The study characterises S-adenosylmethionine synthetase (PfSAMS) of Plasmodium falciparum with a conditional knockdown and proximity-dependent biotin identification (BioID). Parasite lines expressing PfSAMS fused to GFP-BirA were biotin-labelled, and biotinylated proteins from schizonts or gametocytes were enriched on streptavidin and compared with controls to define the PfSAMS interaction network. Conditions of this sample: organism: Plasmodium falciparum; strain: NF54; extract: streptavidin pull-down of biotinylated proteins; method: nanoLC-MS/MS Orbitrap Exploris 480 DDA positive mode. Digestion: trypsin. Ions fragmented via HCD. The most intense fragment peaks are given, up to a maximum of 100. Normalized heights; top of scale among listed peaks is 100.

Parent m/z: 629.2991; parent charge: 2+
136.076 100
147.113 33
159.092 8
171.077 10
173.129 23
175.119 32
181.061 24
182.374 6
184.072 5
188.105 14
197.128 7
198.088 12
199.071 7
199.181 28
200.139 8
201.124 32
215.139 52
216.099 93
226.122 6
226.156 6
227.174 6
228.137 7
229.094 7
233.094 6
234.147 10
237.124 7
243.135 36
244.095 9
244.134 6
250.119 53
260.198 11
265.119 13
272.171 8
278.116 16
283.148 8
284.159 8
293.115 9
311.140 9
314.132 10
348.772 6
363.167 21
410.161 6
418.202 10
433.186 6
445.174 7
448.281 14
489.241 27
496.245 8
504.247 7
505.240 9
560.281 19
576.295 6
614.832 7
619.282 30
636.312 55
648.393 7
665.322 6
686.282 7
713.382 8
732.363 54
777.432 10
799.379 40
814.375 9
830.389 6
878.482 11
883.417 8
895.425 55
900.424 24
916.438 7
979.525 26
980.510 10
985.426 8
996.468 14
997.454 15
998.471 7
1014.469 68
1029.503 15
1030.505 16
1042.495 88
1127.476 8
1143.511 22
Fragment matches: 175.119 [y1]; 505.240 [y4]; 619.282 [y5]; 732.363 [y6]; 895.425 [y7]; 1042.495 [y8]; 216.099 [b2]; 363.167 [b3]; 198.088 [b2-18]; 199.071 [b2-17]; 188.105 [a2]; 136.076 [immonium Y]
Rank 1: SQFYLNNSER
Match confidence: 0.99
Also possible: -
Modifications: none; Elemental formula: C54H80N16O19; Theoretical neutral mass: 1256.5786 Da; Precursor mass error: +4.0 ppm; Bond coverage: 6 of 9; Order not shown by the fragments: S1-Q2, N7-E9
Another precursor seems to contribute: IENTYFANER (2+, m/z 628.80): 243.135 [b2]; 418.202 [y3]; 489.241 [y4]; 636.312 [y5]; 799.379 [y6]; 900.424 [y7]; 1014.469 [y8]; 1143.511 [y9]